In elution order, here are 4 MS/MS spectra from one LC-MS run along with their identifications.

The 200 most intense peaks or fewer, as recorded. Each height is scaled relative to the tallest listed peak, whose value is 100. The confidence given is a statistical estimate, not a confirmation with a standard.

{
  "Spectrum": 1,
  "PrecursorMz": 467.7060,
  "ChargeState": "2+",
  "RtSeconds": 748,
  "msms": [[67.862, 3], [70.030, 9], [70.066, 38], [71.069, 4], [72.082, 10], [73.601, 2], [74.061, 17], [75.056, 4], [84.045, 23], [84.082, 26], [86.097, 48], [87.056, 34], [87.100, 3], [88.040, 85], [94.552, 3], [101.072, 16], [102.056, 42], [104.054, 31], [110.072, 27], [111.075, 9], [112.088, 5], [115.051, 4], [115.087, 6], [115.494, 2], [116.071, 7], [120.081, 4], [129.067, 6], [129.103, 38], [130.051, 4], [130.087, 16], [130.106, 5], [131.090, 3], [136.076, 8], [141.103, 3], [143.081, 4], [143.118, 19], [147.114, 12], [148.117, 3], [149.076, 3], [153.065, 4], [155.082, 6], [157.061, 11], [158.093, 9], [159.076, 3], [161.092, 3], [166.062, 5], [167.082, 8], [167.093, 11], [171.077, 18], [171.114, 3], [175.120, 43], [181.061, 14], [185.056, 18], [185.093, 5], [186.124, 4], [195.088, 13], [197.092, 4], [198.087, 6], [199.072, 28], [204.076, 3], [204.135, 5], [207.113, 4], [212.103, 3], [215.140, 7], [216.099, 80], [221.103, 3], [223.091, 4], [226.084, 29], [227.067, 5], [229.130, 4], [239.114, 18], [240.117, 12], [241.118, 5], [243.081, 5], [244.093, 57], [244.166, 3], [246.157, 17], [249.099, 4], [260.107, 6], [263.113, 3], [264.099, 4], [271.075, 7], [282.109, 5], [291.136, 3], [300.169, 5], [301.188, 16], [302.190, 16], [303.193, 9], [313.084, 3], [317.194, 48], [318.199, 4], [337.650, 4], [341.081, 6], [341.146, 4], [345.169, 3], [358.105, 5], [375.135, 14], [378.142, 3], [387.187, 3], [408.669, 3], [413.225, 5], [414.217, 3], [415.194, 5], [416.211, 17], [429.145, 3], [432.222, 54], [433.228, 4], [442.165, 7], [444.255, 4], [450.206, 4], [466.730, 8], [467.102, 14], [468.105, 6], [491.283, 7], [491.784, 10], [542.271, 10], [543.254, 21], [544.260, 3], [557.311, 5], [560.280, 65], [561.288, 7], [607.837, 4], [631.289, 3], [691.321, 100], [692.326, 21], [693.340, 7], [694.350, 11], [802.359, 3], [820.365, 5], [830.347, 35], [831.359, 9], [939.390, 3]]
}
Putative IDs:
1. NEMQDAAR (high, 99%)
Modified residues: none; Formula: C35H59N13O15S; Organism: Gibberella zeae; Residues the ladder does not order: none
Labelled peaks: 84.045 E-H2O immonium | 87.056 a1 | 88.040 D immonium | 101.072 Q immonium | 102.056 E immonium | 104.054 M immonium | 112.088 R-NH3 immonium | 115.087 internal AA-CO | 143.081 internal AA | 158.093 y1-NH3 | 175.120 y1 | 216.099 a2 | 226.084 b2-H2O | 227.067 b2-NH3 | 229.130 y2-NH3 | 244.093 b2 | 246.157 y2 | 260.107 internal MQ | 300.169 y3-NH3 | 317.194 y3 | 318.199 y3 M+1 | 337.650 y6-NH3^2 | 358.105 b3-NH3 | 375.135 b3 | 415.194 y4-NH3 | 432.222 y4 | 433.228 y4 M+1 | 542.271 y5-H2O | 543.254 y5-NH3 | 544.260 y5-NH3 M+1 | 560.280 y5 | 561.288 y5 M+1 | 691.321 y6 | 692.326 y6 M+1 | 802.359 y7-H2O | 820.365 y7

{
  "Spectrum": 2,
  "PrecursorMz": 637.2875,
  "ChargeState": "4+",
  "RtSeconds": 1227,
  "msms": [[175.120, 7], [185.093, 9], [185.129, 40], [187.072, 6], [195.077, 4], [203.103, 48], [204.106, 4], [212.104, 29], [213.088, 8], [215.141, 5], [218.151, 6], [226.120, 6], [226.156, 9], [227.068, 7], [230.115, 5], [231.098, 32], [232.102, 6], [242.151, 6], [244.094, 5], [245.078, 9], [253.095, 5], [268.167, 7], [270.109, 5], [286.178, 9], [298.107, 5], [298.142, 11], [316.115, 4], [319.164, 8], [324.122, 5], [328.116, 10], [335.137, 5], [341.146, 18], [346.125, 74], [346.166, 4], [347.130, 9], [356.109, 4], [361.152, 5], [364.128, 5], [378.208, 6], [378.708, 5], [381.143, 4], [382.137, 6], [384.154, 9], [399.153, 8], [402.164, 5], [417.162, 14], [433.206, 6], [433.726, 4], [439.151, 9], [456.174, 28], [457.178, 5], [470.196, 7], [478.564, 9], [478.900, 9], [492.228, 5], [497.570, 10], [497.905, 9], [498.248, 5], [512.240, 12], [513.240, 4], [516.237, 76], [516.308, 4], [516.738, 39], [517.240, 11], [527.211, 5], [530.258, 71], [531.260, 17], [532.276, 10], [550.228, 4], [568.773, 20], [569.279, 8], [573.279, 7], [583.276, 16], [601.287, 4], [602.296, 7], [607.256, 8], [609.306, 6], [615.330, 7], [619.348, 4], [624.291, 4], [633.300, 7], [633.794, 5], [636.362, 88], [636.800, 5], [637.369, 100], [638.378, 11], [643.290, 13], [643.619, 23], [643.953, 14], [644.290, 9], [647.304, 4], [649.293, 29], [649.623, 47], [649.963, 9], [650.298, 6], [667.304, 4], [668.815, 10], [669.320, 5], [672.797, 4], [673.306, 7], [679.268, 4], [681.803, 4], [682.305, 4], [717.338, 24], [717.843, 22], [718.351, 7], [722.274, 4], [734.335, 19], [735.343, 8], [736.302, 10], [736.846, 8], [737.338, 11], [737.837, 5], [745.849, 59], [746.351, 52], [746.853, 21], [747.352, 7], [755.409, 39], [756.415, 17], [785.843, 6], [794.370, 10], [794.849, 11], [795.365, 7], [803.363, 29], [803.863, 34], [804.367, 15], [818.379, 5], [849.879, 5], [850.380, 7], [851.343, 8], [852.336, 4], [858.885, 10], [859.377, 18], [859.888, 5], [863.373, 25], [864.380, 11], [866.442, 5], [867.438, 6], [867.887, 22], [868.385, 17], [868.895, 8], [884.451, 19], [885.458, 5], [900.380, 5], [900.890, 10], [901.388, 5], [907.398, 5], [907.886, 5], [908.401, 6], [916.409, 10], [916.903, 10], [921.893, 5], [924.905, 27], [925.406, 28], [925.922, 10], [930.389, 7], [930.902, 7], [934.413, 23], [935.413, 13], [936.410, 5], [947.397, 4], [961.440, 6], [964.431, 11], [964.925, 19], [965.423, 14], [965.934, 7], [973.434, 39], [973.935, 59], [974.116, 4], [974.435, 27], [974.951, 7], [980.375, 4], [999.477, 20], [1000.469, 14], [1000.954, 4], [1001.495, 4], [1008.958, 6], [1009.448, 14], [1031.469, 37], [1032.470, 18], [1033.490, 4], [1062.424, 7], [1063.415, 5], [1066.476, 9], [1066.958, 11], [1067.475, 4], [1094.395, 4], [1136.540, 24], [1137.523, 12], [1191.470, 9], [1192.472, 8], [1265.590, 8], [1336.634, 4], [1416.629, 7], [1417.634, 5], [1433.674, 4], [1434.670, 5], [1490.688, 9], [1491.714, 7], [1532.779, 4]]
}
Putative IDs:
1. AITEDAPNEDGPAEHDEPKPNGDK (high, 99%)
Modified residues: none; Formula: C105H160N30O44; Residues the ladder does not order: A1-I2, D5-A6, P18-K19, G22-K24
Labelled peaks: 185.129 b2 | 187.072 internal DA | 203.103 internal TE-CO | 204.106 internal TE-CO M+1 | 212.104 internal PN | 213.088 internal TE-H2O | 215.141 internal IT | 226.120 internal GPA | 226.156 internal PK | 227.068 internal ED-H2O | 231.098 internal TE | 232.102 internal TE M+1 | 244.094 internal NE | 245.078 internal ED | 253.095 internal HD | 268.167 b3-H2O | 270.109 internal DGP | 286.178 b3 | 298.107 internal EDA-H2O | 298.142 internal PAE | 316.115 internal EDA | 319.164 y3 | 328.116 internal TED-H2O | 341.146 internal PNE | 346.125 internal TED | 347.130 internal TED M+1 | 364.128 internal EHD-H2O | 378.208 y7^2 | 378.708 y7^2 M+1 | 382.137 internal EHD | 384.154 internal PNGD | 399.153 internal EDGP | 417.162 internal TEDA | 433.206 y4 | 433.726 y8-H2O^2 | 456.174 internal PNED | 457.178 internal PNED M+1 | 478.564 y13^3 | 478.900 y13^3 M+1 | 497.570 y14^3 | 497.905 y14^3 M+1 | 512.240 b5-H2O | 513.240 b5-H2O M+1 | 530.258 y5 | 531.260 y5 M+1 | 550.228 internal PAEHD | 568.773 y10^2 | 569.279 y10^2 M+1 | 583.276 b6-H2O | 601.287 b6 | 609.306 internal PKPNGD | 624.291 y11-H2O^2 | 633.300 y11^2 | 649.293 y18^3 | 649.623 y18^3 M+1 | 649.963 y18^3 M+2 | 650.298 y18^3 M+3 | 668.815 y12^2 | 669.320 y12^2 M+1 | 679.268 internal PAEHDE | 717.338 y13^2 | 717.843 y13^2 M+1 | 718.351 y13^2 M+2 | 736.846 y14-H2O^2 | 737.338 y14-NH3^2 | 737.837 y14-NH3^2 M+1 | 745.849 y14^2 | 746.351 y14^2 M+1 | 746.853 y14^2 M+2 | 747.352 y14^2 M+3 | 755.409 y7 | 756.415 y7 M+1 | 794.370 b8-H2O | 794.849 y15-NH3^2 | 803.363 y15^2 | 803.863 y15^2 M+1 | 804.367 y15^2 M+2 | 858.885 y16-H2O^2 | 859.377 y16-NH3^2 | 866.442 y8-H2O | 867.438 y8-NH3 | 867.887 y16^2 | 868.385 y16^2 M+1 | 884.451 y8 | 885.458 y8 M+1 | 916.409 y17-NH3^2 | 916.903 y17-NH3^2 M+1 | 924.905 y17^2 | 925.406 y17^2 M+1 | 964.431 y18-H2O^2 | 964.925 y18-NH3^2 | 965.423 y18-NH3^2 M+1 | 973.434 y18^2 | 973.935 y18^2 M+1 | 974.435 y18^2 M+2 | 999.477 y9 | 1008.958 b19^2 | 1066.476 y20^2 | 1136.540 y10 | 1265.590 y11 | 1336.634 y12 | 1416.629 y13-NH3 | 1417.634 y13-NH3 M+1 | 1433.674 y13 | 1434.670 y13 M+1 | 1490.688 y14

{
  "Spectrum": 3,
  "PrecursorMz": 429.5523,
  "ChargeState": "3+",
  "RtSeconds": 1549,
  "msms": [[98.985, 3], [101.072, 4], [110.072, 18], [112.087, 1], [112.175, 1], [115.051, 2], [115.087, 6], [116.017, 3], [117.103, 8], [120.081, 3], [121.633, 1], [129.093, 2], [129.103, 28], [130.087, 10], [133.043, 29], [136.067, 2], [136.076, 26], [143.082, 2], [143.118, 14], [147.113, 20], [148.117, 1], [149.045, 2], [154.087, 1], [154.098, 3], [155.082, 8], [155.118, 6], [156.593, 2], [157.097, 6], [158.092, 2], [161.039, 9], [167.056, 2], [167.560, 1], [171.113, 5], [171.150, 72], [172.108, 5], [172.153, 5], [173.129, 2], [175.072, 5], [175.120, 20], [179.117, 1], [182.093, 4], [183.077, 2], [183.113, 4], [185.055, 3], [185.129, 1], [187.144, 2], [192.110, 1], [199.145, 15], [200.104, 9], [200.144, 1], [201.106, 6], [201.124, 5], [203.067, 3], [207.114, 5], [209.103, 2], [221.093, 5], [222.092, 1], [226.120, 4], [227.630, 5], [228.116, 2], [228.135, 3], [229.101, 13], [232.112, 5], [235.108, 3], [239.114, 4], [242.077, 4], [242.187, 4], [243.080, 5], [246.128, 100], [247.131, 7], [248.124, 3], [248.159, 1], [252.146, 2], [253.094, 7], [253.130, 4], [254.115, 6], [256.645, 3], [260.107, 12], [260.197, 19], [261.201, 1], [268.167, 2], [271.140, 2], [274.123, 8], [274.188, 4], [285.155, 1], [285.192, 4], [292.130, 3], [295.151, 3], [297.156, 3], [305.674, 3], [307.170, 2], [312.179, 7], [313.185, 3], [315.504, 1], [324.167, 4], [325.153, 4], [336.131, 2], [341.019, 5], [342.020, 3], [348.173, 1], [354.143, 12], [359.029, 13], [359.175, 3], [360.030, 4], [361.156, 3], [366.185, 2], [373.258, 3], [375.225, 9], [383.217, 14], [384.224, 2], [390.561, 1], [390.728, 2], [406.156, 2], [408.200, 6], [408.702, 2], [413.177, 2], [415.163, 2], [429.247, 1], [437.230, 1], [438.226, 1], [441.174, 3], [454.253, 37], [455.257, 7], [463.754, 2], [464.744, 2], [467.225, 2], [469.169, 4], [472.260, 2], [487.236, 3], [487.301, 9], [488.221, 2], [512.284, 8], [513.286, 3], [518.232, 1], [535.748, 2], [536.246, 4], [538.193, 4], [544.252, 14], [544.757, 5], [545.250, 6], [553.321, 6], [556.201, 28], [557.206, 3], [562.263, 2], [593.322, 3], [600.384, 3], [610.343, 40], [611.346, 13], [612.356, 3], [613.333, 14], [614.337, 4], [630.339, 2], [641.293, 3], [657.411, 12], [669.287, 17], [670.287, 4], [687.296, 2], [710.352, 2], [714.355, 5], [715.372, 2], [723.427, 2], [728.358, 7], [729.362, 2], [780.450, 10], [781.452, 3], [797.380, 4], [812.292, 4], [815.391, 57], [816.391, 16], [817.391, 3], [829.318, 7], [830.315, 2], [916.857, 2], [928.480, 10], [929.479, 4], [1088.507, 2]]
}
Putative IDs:
1. VVC[+57.0215]ISDTHDLK (high, 99%)
Modified residues: carbamidomethylation on C3; Formula: C54H91N15O19S; Organism: Gibberella zeae; Residues the ladder does not order: none
Labelled peaks: 110.072 H immonium | 129.103 y1-H2O | 130.087 y1-NH3 | 133.043 C(cam) immonium | 147.113 y1 | 148.117 y1 M+1 | 171.150 a2 | 172.153 a2 M+1 | 199.145 b2 | 242.187 y2-H2O | 256.645 y4^2 | 260.197 y2 | 261.201 y2 M+1 | 307.170 y5^2 | 336.131 internal DTH-H2O | 354.143 internal DTH | 359.175 b3 | 361.156 internal C[+57.0215]IS | 375.225 y3 | 408.200 y7^2 | 408.702 y7^2 M+1 | 441.174 internal SDTH | 454.253 b4-H2O | 455.257 b4-H2O M+1 | 464.744 y8^2 | 467.225 internal THDL | 469.169 internal DTHD | 472.260 b4 | 512.284 y4 | 513.286 y4 M+1 | 535.748 y9-H2O^2 | 536.246 y9-NH3^2 | 613.333 y5 | 614.337 y5 M+1 | 710.352 y6-H2O | 728.358 y6 | 729.362 y6 M+1 | 797.380 y7-H2O | 815.391 y7 | 816.391 y7 M+1 | 817.391 y7 M+2 | 928.480 y8 | 929.479 y8 M+1 | 1088.507 y9

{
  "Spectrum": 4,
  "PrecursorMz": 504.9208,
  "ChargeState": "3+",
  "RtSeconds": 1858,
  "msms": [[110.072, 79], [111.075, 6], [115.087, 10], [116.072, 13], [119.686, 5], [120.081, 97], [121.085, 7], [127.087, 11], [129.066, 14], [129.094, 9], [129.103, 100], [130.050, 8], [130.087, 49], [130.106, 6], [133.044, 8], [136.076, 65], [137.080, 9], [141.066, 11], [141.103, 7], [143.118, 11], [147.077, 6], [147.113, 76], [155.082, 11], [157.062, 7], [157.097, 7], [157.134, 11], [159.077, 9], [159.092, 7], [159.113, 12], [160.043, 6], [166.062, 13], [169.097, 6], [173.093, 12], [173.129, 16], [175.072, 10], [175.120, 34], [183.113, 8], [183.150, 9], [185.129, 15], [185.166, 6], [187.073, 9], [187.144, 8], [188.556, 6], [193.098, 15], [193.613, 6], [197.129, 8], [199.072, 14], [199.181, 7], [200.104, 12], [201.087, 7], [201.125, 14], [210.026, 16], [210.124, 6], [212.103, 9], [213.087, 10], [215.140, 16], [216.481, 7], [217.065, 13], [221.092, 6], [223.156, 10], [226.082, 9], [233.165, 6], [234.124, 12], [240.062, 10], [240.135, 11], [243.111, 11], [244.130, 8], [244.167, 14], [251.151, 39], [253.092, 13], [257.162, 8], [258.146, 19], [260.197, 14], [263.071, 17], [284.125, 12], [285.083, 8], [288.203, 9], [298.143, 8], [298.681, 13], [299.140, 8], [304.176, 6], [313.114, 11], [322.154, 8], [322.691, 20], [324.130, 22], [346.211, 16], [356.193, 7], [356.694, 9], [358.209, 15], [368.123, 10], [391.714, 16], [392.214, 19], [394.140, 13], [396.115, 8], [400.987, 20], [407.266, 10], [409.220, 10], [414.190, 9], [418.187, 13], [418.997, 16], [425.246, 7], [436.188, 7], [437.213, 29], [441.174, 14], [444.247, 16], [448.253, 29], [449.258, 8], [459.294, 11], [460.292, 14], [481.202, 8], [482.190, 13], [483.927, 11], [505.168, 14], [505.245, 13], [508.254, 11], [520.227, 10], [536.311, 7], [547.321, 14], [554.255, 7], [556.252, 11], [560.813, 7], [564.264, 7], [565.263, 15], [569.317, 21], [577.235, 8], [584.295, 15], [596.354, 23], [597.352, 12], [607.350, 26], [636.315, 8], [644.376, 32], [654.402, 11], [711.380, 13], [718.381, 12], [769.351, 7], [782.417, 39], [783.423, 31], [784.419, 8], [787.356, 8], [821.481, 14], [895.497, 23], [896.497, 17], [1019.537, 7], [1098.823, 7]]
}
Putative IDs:
1. M[+15.9949]DNQLLADHLAQK (high, 99%)
Modified residues: oxidation on M1; Formula: C63H105N19O22S; Residues the ladder does not order: M1-D2, N3-L5, A11-Q12
Labelled peaks: 110.072 H immonium | 111.075 H immonium M+1 | 129.103 y1-H2O | 130.087 y1-NH3 | 130.106 y1-H2O M+1 | 147.113 y1 | 199.072 b2-CH4SO | 257.162 y2-H2O | 258.146 y2-NH3 | 263.071 b2 | 298.681 y5^2 | 313.114 b3-CH4SO | 324.130 internal ADH | 346.211 y3 | 356.193 y6^2 | 391.714 y7^2 | 437.213 internal LADH | 441.174 b4-CH4SO | 448.253 y8^2 | 459.294 y4 | 554.255 b5-CH4SO | 596.354 y5 | 597.352 y5 M+1 | 711.380 y6 | 782.417 y7 | 783.423 y7 M+1 | 784.419 y7 M+2 | 895.497 y8 | 896.497 y8 M+1

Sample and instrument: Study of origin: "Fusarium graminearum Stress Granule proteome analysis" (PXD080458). The biological material was derived from Fusarium graminearum. Stress granule-enriched fraction separated by SDS-PAGE; bands excised and trypsin digested; EASY-nLC-1000 with PepMap C18, 90 min gradient; Q Exactive, positive mode, data-dependent top-10 HCD. The sample: extract: stress granule-enriched fraction. Proteins were cut into peptides with trypsin. Mass spectrometer: Q Exactive.